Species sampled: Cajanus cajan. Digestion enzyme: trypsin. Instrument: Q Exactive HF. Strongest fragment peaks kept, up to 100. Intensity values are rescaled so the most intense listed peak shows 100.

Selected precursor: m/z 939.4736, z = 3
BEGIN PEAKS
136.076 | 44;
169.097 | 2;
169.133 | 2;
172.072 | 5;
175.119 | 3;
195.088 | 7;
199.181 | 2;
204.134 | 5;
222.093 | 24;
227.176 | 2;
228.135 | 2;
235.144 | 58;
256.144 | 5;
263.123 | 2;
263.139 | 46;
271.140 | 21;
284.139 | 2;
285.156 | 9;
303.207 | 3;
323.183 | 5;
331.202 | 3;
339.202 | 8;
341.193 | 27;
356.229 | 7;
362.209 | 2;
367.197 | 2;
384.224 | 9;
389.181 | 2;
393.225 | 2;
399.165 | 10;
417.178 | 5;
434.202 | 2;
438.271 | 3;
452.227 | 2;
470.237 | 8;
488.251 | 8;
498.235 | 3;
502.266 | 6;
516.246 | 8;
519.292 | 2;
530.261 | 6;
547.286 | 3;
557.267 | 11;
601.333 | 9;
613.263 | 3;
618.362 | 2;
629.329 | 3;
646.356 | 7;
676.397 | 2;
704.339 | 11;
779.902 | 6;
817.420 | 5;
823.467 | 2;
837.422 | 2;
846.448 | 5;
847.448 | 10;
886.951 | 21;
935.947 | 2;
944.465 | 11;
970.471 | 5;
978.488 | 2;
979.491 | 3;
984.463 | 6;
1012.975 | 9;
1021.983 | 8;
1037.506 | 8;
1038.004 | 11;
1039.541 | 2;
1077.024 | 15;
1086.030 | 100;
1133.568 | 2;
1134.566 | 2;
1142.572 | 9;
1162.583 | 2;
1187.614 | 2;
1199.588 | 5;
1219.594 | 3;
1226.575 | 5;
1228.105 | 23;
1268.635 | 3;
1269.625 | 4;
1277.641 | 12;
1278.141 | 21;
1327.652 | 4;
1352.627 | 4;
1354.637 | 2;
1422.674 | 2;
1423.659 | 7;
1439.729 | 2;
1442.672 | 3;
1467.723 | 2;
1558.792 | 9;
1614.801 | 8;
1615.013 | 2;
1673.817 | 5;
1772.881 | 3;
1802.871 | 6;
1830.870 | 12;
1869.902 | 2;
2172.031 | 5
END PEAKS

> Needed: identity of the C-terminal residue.
Residue: lysine (K).

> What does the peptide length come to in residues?
24 residues long.

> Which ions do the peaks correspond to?
204.134 is y2, 341.193 is y3, 470.237 is y4, 557.267 is y5, 704.339 is y6, 817.420 is y7, 1187.614 is y10, 1558.792 is y13, 779.902 is y13^2, 1673.817 is y14, 837.422 is y14^2, 1772.881 is y15, 886.951 is y15^2, 944.465 is y16^2, 1037.506 is y17^2, 1086.030 is y18^2, 1142.572 is y19^2, 1199.588 is y20^2, 1228.105 is y21^2, 1277.641 is y22^2, 263.139 is b2, 362.209 is b3, 646.356 is b6, 323.183 is y3-H2O, 452.227 is y4-H2O, 1869.902 is y16-H2O, 935.947 is y16-NH3^2, 1077.024 is y18-H2O^2, 1133.568 is y19-H2O^2, 1219.594 is y21-NH3^2, 1268.635 is y22-H2O^2, 516.246 is b5-NH3, 629.329 is b6-NH3, 1354.637 is b12-H2O, 235.144 is a2, 618.362 is a6, 172.072 is int. GN, 195.088 is int. HG, 228.135 is int. NL, 256.144 is int. PW-CO, 271.140 is int. VGN, 284.139 is int. PW, 285.156 is int. GNL, 384.224 is int. VGNL, 399.165 is int. PWD, 434.202 is int. YVGN, 498.235 is int. PWDV, 613.263 is int. PWDVD, 136.076 is Y immonium, 1038.004 is y17^2+i, 1278.141 is y22^2+i

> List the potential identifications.
VYVGNLPWDVDNTRLEQIFSEHGK
Est. probability: 0.99